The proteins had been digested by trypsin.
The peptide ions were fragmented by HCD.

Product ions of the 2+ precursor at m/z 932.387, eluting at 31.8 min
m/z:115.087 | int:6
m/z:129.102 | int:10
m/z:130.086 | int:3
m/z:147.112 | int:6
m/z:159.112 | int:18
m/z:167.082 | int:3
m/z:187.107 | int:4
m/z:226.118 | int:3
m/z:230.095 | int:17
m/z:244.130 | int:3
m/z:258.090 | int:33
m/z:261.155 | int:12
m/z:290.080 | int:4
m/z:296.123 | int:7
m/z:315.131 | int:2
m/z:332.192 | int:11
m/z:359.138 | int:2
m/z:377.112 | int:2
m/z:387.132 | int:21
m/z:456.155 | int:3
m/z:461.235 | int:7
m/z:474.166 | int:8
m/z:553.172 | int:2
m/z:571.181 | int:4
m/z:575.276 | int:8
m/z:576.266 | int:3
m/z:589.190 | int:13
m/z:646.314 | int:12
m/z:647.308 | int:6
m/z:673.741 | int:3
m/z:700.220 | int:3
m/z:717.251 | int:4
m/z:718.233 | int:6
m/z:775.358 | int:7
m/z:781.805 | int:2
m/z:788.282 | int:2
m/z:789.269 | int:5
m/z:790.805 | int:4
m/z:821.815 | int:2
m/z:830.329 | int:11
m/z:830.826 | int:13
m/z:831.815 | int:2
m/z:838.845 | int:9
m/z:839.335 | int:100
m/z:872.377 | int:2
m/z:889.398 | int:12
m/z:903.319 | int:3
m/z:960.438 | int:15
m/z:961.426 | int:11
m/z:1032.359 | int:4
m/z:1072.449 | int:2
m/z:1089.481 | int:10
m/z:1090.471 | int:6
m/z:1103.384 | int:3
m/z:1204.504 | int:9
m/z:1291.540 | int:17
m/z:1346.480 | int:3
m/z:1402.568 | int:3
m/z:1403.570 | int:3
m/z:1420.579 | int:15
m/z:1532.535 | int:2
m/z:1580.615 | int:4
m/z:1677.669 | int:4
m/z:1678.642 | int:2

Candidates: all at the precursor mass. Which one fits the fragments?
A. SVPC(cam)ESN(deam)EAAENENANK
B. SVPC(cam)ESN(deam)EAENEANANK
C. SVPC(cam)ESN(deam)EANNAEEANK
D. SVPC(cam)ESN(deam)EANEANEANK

D
Matched b and y ions per candidate: 15 for A, 15 for B, 16 for C and 18 for D.

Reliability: confident
Identified fragments:
- y1-H2O+, 129.102
- y1-NH3+, 130.086
- y1+, 147.112
- a2+, 159.112
- b2+, 187.107
- internal-PC(cam)-CO, 230.095
- y2-NH3+, 244.130
- internal-PC(cam), 258.090
- y2+, 261.155
- internal-C(cam)E, 290.080
- internal-EAN, 315.131
- y3+, 332.192
- internal-C(cam)ES, 377.112
- internal-PC(cam)E, 387.132
- y4+, 461.235
- internal-PC(cam)ES, 474.166
- y5+, 575.276
- internal-PC(cam)ESN(deam), 589.190
- y6+, 646.314
- internal-PC(cam)ESN(deam)E, 718.233
- y7+, 775.358
- y14-H2O++, 781.805
- y14++, 790.805
- y15-H2O++, 830.329
- y15-NH3++, 830.826
- y15++, 839.335
- y8-NH3+, 872.377
- y8+, 889.398
- y9+, 960.438
- y10-NH3+, 1072.449
- y10+, 1089.481
- y11+, 1204.504
- y12+, 1291.540
- y13-H2O+, 1402.568
- y13-H2O+ isotope, 1403.570
- y13+, 1420.579
- y14+, 1580.615
- y15+, 1677.669